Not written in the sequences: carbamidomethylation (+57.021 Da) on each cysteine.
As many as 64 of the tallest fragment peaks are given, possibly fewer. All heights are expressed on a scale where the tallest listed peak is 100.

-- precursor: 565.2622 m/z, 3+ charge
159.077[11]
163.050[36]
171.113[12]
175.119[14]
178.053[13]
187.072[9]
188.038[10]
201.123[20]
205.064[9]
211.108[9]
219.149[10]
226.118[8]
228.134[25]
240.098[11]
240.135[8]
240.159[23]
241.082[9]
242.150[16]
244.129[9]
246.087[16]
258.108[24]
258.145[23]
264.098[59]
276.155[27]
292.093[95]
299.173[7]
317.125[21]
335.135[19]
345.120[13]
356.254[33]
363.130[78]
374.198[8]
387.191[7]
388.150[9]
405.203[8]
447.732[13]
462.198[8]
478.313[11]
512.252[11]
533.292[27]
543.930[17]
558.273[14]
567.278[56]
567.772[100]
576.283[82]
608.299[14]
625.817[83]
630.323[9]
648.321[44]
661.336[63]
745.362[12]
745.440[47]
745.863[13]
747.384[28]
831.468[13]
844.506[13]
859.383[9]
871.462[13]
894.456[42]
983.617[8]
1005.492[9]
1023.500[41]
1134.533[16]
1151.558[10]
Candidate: GM(ox)GE(-h2o)AVQEFVDKEEK
Est. probability: 90%
Monoisotopic mass: 1692.7665 Da
Precursor mass error: -1.0 ppm
Intensity explained: 54%
Bond coverage: 11 of 14
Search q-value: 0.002
Organism: Homo sapiens
Peaks accounted for: 171.113 int(AV); 205.064 b2; 228.134 int(VQ); 240.098 int(GE(-h2o)A); 244.129 int(DK); 258.108 int(QE); 258.145 y2-H2O; 276.155 y2; 299.173 int(AVQ); 374.198 y6 2+; 387.191 y3-H2O; 405.203 y3; 447.732 y7 2+; 512.252 y8 2+; 533.292 y4; 543.930 prec-CH4SO 3+; 567.278 y9-H2O 2+; 567.772 y9-NH3 2+; 576.283 y9 2+; 625.817 y10 2+; 648.321 y5; 661.336 y11 2+; 745.362 y13 2+; 745.863 y13 2+ 13C; 747.384 y6; 894.456 y7; 1005.492 y8-H2O; 1023.500 y8; 1134.533 y9-NH3; 1151.558 y9

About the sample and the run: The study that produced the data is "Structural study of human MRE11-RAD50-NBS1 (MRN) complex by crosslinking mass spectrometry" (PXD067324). The biological source of the sample is Homo sapiens. Conditions of this sample: material: purified recombinant MRN complex with ATM and DNA; strain: Expi293F (expression host); treatment: BS3 crosslinking with 80 bp dsDNA, ATP and ATM; extract: in-gel trypsin digest. Proteins were subjected to digestion with trypsin. Data acquired on Orbitrap Exploris 480. These are deconvoluted peaks, so an ion of higher charge, the precursor included, can appear at its 1+ m/z.